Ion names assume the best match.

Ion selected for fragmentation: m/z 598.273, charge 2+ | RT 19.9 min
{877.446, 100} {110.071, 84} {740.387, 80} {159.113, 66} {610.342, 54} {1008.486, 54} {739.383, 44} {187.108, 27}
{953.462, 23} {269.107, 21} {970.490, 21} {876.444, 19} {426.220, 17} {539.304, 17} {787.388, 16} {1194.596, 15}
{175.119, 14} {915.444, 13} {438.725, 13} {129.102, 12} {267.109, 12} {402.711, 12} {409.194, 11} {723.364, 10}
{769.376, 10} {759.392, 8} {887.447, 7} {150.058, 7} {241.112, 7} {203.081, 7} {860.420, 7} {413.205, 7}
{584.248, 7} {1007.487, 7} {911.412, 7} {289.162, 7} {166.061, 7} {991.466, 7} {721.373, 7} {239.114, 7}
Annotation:
- y1+, 150.058
- b6+, 787.388
- b7+, 915.444
- b6-H2O+, 769.376
- a6+, 759.392
- a7+, 887.447
Interpretation: MQRKNEQMM
Certainty: high
Lower-ranked matches: none
Elemental formula: C46H82N16O15S3
Share of listed intensity explained: 7%
Bond coverage: 3 of 8
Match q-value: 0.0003
Protein's organism: Homo sapiens
Further peaks fit a co-eluting peptide: SVMHEALHNR (2+, m/z 597.30): y1+ 175.119, b2+ 187.108, y2+ 289.162, y3+ 426.220, y4+ 539.304, b5+ 584.248, y5+ 610.342, y6+ 739.383, y7+ 876.444, y8+ 1007.487

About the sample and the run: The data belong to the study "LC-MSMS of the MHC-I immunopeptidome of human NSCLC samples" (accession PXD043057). The biological material was derived from Homo sapiens. Sample conditions: material: lung tumor tissue; clinical group: non-small cell lung carcinoma; extract: MHC class I immunoprecipitation (W6/32), eluted peptides. Take into account that no protease digestion was applied to these peptides. The peptides were measured on orbitrap.